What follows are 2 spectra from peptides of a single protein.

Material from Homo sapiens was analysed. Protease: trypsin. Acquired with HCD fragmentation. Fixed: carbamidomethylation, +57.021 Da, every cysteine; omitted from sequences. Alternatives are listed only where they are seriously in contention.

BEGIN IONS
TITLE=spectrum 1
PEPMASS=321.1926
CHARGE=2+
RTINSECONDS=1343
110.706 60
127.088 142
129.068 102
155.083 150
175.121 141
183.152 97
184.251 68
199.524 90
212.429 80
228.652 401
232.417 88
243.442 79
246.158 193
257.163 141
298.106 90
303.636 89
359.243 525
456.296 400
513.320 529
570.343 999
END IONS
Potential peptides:
1. AGGPLAR [0.99]
Fragment matches:
127.088  internal GP-CO
129.068  b2
155.083  internal GP
175.121  y1
228.652  y4++
246.158  y2
257.163  y5++
359.243  y3
456.296  y4
513.320  y5
570.343  y6

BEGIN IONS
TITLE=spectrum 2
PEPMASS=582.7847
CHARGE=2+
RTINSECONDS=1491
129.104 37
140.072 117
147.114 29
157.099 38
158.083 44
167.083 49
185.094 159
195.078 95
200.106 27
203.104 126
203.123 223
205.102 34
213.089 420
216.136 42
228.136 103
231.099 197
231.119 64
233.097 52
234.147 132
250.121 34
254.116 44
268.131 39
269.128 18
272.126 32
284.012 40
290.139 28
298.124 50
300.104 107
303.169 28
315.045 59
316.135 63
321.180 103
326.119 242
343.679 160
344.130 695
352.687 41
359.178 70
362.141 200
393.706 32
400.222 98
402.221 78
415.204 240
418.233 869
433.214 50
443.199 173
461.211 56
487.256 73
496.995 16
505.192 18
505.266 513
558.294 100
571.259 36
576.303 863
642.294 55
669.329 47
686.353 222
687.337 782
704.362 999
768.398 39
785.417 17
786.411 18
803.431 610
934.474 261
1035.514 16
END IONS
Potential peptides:
1. ETMVQASPSSK [0.99]
Fragment matches:
129.104  y1-H2O
147.114  y1
157.099  internal SP-CO
167.083  internal SP-H2O
185.094  internal SP
200.106  internal QA
203.104  a2
203.123  internal MV-CO
205.102  internal TM-CO
213.089  b2-H2O
216.136  y2-H2O
228.136  internal VQ
231.099  b2
231.119  internal MV
233.097  internal TM
234.147  y2
254.116  internal SPS-H2O
272.126  internal SPS
303.169  y3-H2O
321.180  y3
343.679  y7-H2O++
344.130  b3-H2O
352.687  y7++
359.178  internal MVQ
362.141  b3
393.706  y8-NH3++
400.222  y4-H2O
402.221  y8++
418.233  y4
433.214  a4
443.199  b4-H2O
461.211  b4
487.256  y5-H2O
505.266  y5
558.294  y6-H2O
571.259  b5-H2O
576.303  y6
642.294  b6-H2O
686.353  y7-H2O
687.337  y7-NH3
704.362  y7
785.417  y8-H2O
786.411  y8-NH3
803.431  y8
934.474  y9
1035.514  y10

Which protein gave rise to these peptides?
Dapper homolog 2 (DACT2, Q5SW24).

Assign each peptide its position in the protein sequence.
ETMVQASPSSK (435-445), AGGPLAR (639-645).

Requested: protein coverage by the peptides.
2% of the sequence (18 out of 774 residues).